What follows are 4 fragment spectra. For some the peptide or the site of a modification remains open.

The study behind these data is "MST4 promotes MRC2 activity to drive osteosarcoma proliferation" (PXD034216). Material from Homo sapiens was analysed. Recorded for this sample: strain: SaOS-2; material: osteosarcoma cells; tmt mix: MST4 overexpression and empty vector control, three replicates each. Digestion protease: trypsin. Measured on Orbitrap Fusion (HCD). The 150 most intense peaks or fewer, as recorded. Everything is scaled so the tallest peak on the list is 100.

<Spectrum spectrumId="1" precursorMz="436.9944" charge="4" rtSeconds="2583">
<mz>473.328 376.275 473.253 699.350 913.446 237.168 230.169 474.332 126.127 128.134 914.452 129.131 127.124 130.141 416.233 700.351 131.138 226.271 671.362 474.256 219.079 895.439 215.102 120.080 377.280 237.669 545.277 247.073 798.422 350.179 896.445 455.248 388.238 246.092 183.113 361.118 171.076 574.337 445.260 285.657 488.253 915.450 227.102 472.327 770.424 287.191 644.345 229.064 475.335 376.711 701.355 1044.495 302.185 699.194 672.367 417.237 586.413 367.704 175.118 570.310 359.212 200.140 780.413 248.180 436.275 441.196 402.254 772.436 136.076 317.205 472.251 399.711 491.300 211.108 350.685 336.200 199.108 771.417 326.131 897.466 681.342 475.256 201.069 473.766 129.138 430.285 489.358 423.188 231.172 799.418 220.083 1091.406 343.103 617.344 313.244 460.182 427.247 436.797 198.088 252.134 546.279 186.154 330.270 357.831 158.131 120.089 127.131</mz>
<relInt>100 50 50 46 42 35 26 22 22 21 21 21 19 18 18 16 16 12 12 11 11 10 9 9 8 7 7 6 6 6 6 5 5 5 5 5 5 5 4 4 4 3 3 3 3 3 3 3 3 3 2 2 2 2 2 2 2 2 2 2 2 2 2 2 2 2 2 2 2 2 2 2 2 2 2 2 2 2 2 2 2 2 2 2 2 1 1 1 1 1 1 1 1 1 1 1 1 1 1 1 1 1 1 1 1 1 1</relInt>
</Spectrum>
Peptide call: [TMT6plex]-GEGPEVDMNLPK[TMT6plex] at M+1
Est. probability: 90%
Next best: nothing close
Modifications: a TMT 6/10/11-plex tag on the N-terminus and a TMT 6/10/11-plex tag on K12
Elemental formula: C70[13C]8H128N16[15N]2O24S
Peak identities: 126.127 [tag reporter], 127.124 [tag reporter], 127.131 [tag reporter], 128.134 [tag reporter], 129.131 [tag reporter], 129.138 [tag reporter], 130.141 [tag reporter], 131.138 [tag reporter], 199.108 [internal-PE-CO], 215.102 [internal-VD], 219.079 [internal-DM-CO], 220.083 [internal-DM-CO iso1], 227.102 [internal-PE], 230.169 [intact tag], 231.172 [intact tag iso1], 237.168 [y2 2+], 237.669 [y2 2+ iso1], 246.092 [internal-MN], 247.073 [internal-DM], 287.191 [b1], 361.118 [internal-DMN], 376.275 [y1], 377.280 [y1 iso1], 388.238 [a2], 416.233 [b2], 417.237 [b2 iso1], 441.196 [internal-PEVD], 445.260 [a3], 455.248 [b3-H2O], 473.253 [b3], 473.328 [y2], 473.766 [y6 2+], 474.256 [b3 iso1], 474.332 [y2 iso1], 475.256 [b3 iso2], 475.335 [y2 iso2], 570.310 [b4], 586.413 [y3], 681.342 [b5-H2O], 699.350 [b5], 700.351 [b5 iso1], 701.355 [b5 iso2], 770.424 [a6], 780.413 [b6-H2O], 798.422 [b6], 799.418 [b6 iso1], 895.439 [b7-H2O], 896.445 [b7-H2O iso1], 913.446 [b7], 914.452 [b7 iso1], 915.450 [b7 iso2], 1044.495 [b8]

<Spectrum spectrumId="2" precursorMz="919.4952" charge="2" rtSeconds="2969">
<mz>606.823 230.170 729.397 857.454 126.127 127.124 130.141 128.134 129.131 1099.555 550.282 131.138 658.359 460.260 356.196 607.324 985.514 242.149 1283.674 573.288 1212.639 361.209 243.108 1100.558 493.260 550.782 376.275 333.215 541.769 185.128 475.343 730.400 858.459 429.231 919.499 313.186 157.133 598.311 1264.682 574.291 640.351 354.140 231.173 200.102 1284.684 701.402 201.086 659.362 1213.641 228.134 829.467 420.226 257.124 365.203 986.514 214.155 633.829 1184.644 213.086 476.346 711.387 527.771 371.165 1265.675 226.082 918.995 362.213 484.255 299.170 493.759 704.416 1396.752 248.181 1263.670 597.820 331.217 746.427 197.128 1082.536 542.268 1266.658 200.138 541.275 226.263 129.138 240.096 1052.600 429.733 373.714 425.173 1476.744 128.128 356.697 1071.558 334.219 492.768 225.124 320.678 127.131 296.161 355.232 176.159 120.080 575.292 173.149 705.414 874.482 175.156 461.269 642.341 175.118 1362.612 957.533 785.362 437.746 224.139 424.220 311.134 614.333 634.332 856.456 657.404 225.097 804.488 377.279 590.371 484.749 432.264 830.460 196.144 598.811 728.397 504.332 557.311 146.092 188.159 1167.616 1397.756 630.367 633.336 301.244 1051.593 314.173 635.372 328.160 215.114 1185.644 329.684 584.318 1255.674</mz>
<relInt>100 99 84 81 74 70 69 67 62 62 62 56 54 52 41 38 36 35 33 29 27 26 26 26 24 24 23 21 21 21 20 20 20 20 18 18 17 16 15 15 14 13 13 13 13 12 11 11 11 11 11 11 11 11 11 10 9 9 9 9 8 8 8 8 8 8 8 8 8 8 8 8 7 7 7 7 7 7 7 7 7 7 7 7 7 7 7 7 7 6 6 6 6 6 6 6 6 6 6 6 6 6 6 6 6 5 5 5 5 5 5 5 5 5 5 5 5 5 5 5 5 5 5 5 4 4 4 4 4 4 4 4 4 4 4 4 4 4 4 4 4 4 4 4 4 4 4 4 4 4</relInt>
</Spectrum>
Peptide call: [TMT6plex]-MPDPDFTVNDVK[TMT6plex] at M+2
Est. probability: 60%
Next best: nothing close
Peak identities: 120.080 [imm F], 126.127 [tag reporter], 127.124 [tag reporter], 127.131 [tag reporter], 128.128 [tag reporter], 128.134 [tag reporter], 129.131 [tag reporter], 129.138 [tag reporter], 130.141 [tag reporter], 131.138 [tag reporter], 230.170 [intact tag], 231.173 [intact tag iso1], 333.215 [a1], 334.219 [a1 iso1], 361.209 [b1], 362.213 [b1 iso1], 376.275 [y1], 377.279 [y1 iso1], 475.343 [y2], 476.346 [y2 iso1], 573.288 [b3], 574.291 [b3 iso1], 575.292 [b3 iso2], 590.371 [y3], 704.416 [y4], 705.414 [y4 iso1], 785.362 [b5], 1051.593 [y7], 1052.600 [y7 iso1], 1263.670 [y9], 1264.682 [y9 iso1], 1265.675 [y9 iso2]

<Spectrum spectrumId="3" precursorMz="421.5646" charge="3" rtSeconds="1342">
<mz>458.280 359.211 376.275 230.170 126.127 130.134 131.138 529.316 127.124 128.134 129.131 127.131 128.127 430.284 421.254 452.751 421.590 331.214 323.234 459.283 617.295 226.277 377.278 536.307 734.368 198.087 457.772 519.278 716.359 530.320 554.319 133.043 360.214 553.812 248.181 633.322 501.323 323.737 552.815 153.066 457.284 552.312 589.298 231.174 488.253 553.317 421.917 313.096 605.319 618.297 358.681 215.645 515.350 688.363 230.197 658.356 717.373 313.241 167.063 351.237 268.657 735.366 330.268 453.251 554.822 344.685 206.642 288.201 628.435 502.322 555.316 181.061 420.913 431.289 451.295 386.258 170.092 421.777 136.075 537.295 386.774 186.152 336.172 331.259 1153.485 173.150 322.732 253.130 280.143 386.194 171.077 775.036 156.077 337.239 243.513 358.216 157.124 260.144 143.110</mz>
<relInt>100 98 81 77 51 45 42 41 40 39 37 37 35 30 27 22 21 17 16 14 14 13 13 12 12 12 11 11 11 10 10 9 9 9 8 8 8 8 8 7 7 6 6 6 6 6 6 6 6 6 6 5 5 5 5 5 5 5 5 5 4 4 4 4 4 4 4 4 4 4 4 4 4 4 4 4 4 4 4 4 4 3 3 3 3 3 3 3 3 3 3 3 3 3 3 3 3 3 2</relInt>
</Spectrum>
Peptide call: [TMT6plex]-EVAES[Dehydrated]C[Carbamidomethyl]K[TMT6plex]
Est. probability: 90%
Next best: nothing close
Modifications: a TMT 6/10/11-plex tag on the N-terminus, dehydration on S5, carbamidomethylation on C6 and a TMT 6/10/11-plex tag on K7
Elemental formula: C48[13C]8H93N11[15N]2O17S
Error: -1.8 ppm
Peak identities: 126.127 [tag reporter], 127.124 [tag reporter], 127.131 [tag reporter], 128.127 [tag reporter], 128.134 [tag reporter], 129.131 [tag reporter], 130.134 [tag reporter], 131.138 [tag reporter], 133.043 [imm C(cam)], 230.170 [intact tag], 231.174 [intact tag iso1], 260.144 [y2-NH3 2+], 268.657 [y2 2+], 331.214 [a1], 358.681 [y4-H2O 2+], 359.211 [b1], 360.214 [b1 iso1], 376.275 [y1], 377.278 [y1 iso1], 430.284 [a2], 431.289 [a2 iso1], 458.280 [b2], 459.283 [b2 iso1], 501.323 [a3], 502.322 [a3 iso1], 519.278 [y2-NH3], 529.316 [b3], 530.320 [b3 iso1], 536.307 [y2], 605.319 [y3], 658.356 [b4], 716.359 [y4-H2O], 734.368 [y4], 735.366 [y4 iso1]

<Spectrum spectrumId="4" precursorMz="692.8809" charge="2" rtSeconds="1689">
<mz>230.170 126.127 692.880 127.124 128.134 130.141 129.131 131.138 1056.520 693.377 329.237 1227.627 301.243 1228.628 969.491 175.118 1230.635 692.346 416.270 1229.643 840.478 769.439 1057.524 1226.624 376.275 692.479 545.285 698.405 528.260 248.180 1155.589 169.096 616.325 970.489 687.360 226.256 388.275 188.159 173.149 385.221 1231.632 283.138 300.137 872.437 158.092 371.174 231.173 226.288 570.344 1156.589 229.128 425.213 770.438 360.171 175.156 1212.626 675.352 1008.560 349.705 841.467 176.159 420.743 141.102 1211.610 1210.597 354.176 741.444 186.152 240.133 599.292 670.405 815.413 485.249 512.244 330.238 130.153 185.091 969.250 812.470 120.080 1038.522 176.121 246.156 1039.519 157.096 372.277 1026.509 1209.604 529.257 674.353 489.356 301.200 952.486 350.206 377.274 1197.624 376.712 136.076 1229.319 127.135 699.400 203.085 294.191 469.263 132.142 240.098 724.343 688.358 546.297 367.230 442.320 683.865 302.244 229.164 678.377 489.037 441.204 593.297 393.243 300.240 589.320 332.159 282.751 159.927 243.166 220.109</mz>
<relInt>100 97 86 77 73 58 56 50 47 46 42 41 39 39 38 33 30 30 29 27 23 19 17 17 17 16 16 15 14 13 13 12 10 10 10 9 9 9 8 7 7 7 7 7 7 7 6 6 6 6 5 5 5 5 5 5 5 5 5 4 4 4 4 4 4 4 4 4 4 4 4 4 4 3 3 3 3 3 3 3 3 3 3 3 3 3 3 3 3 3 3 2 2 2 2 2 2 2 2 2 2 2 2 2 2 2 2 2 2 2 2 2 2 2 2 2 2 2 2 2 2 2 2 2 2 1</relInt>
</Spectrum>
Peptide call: [TMT6plex]-VSPGQAAPAMAR
Est. probability: 99%
Next best: nothing close
Modifications: a TMT 6/10/11-plex tag on the N-terminus
Elemental formula: C56[13C]4H102N17[15N]O17S
Error: -1.7 ppm
Peak identities: 126.127 [tag reporter], 127.124 [tag reporter], 127.135 [tag reporter], 128.134 [tag reporter], 129.131 [tag reporter], 130.141 [tag reporter], 131.138 [tag reporter], 132.142 [tag reporter iso1], 141.102 [internal-AP-CO], 157.096 [internal-SP-CO], 158.092 [y1-NH3], 169.096 [internal-AP], 175.118 [y1], 176.121 [y1 iso1], 185.091 [internal-SP], 203.085 [internal-AM], 229.128 [y2-NH3], 230.170 [intact tag], 231.173 [intact tag iso1], 240.133 [internal-AAP], 246.156 [y2], 283.138 [internal-PGQ], 300.137 [internal-PAM], 301.243 [a1], 302.244 [a1 iso1], 329.237 [b1], 330.238 [b1 iso1], 354.176 [internal-PGQA], 360.171 [y3-NH3], 371.174 [internal-APAM], 388.275 [a2], 416.270 [b2], 425.213 [internal-PGQAA], 485.249 [y10 2+], 528.260 [y5-NH3], 545.285 [y5], 570.344 [b4], 599.292 [y6-NH3], 616.325 [y6], 670.405 [a5], 687.360 [y7], 688.358 [y7 iso1], 692.880 [parent 2+], 693.377 [parent 2+ iso1], 698.405 [b5], 741.444 [a6], 769.439 [b6], 770.438 [b6 iso1], 815.413 [y8], 840.478 [b7], 872.437 [y9], 969.491 [y10], 970.489 [y10 iso1], 1008.560 [b9], 1038.522 [y11-H2O], 1039.519 [y11-H2O iso1], 1056.520 [y11], 1057.524 [y11 iso1]